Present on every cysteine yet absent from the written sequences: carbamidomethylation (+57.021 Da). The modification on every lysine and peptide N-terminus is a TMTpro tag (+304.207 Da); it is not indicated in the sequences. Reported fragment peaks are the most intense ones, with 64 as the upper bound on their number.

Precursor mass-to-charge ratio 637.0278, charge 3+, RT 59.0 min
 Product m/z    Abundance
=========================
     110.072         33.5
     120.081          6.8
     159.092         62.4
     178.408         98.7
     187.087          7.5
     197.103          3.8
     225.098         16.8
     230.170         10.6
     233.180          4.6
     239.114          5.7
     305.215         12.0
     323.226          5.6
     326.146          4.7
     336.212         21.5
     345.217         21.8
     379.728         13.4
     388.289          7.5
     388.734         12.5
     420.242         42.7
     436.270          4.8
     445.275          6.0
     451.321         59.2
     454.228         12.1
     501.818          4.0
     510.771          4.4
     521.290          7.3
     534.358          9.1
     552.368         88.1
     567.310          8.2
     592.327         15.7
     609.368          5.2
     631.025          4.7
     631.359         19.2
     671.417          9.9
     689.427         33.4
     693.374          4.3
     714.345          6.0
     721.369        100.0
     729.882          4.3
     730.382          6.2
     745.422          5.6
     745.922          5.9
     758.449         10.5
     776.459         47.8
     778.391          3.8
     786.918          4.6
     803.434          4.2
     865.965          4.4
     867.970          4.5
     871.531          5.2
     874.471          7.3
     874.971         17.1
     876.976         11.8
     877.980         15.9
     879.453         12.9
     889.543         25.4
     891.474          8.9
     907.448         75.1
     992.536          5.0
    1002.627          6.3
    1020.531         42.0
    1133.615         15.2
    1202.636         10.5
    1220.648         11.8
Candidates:
* N(+0.98)TAEWLLSHTK | 99%
PTMs: deamidation on N1 | Elemental formula: C74[13C]14H139N17[15N]4O25 | Mass error: +0.7 ppm | Intensity explained: 78% | Bond coverage: 10 of 10 | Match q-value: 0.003 | Protein: Purine nucleoside phosphorylase (PNP, P00491) | Observed mass: 1908.062 Da | Stretches of unproven order: none
Explained peaks: {"110.072": "imm H", "159.092": "imm W", "197.103": "int(SH-CO)", "225.098": "int(SH)", "239.114": "int(HT)", "305.215": "cleaved tag", "326.146": "int(SHT)", "336.212": "y_3-H2O^2", "345.217": "y_3^2", "379.728": "y_4-H2O^2", "388.734": "y_4^2", "420.242": "b_1", "436.270": "y_5-H2O^2", "445.275": "y_5^2", "451.321": "y_1", "501.818": "y_6^2", "521.290": "b_2", "534.358": "y_2-H2O", "552.368": "y_2", "592.327": "b_3", "631.025": "prec-H2O^3", "631.359": "prec-NH3^3", "671.417": "y_3-H2O", "689.427": "y_3", "693.374": "a_4", "721.369": "b_4", "729.882": "b_10^2", "730.382": "b_10^2 iso1", "745.422": "y_10^2", "745.922": "y_10^2 iso1", "758.449": "y_4-H2O", "776.459": "y_4", "871.531": "y_5-H2O", "879.453": "a_5", "889.543": "y_5", "907.448": "b_5", "992.536": "a_6", "1002.627": "y_6", "1020.531": "b_6", "1133.615": "b_7", "1202.636": "b_8-H2O", "1220.648": "b_8"}

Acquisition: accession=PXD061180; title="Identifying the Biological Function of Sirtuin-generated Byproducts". The sample comes from Homo sapiens. Conditions of this sample: strain: HCT116; material: cell lysate; extract: soluble fraction after 48-58 °C heat gradient; multiplexed treatments: water control, O-acetyl-ADP-ribose, ADP-ribose, nicotinamide, NAD, AMP (1 mM each). Proteolytic enzyme: trypsin. Instrument: Orbitrap Fusion Lumos (fragmentation by HCD).